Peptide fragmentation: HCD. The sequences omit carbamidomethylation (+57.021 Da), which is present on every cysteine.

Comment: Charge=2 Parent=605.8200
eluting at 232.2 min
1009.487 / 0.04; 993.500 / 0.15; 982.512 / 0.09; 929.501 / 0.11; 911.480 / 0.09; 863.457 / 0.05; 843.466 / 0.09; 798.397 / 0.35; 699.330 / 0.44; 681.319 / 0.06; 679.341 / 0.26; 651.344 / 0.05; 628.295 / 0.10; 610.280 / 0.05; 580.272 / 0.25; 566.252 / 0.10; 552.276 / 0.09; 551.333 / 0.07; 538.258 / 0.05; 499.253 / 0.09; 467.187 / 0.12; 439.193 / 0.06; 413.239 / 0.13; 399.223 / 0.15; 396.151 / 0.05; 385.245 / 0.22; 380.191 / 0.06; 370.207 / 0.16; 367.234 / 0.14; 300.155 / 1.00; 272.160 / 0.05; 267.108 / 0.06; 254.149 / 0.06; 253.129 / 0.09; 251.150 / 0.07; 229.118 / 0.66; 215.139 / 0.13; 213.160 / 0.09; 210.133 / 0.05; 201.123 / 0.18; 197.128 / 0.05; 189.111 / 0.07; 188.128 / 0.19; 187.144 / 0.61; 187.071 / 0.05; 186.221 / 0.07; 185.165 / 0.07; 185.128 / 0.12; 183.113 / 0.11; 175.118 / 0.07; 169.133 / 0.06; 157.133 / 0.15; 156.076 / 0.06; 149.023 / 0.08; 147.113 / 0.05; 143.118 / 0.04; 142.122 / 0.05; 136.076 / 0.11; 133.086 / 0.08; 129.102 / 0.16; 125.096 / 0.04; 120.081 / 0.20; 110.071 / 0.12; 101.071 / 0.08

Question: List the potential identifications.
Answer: LDALVAEEHLT (prob. 0.99)

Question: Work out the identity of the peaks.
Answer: 110.071 is imm(H) | 157.133 is int AL-28 | 185.128 is int AL | 185.165 is int LV-28 | 187.071 is int DA | 201.123 is a_2 | 213.160 is int LV | 215.139 is y_2-18 | 229.118 is b_2 | 251.150 is int HL | 267.108 is int EH | 272.160 is a_3 | 300.155 is b_3 | 370.207 is y_3 | 380.191 is int EHL | 385.245 is a_4 | 396.151 is int EEH | 399.223 is int DALV | 413.239 is b_4 | 467.187 is int AEEH | 499.253 is y_4 | 610.280 is y_5-18 | 628.295 is y_5 | 681.319 is y_6-18 | 699.330 is y_6 | 798.397 is y_7 | 911.480 is y_8 | 982.512 is y_9

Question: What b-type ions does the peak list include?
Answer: b2, b3 and b4.

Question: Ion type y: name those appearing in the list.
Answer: y3, y4, y5, y6, y7, y8 and y9.

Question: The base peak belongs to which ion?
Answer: m/z 300.155 represents b_3, namely the first 3 residues (LDA), charge 1+.

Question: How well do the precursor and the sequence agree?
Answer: m/z (calc) = 605.8193; error = +1.1 ppm.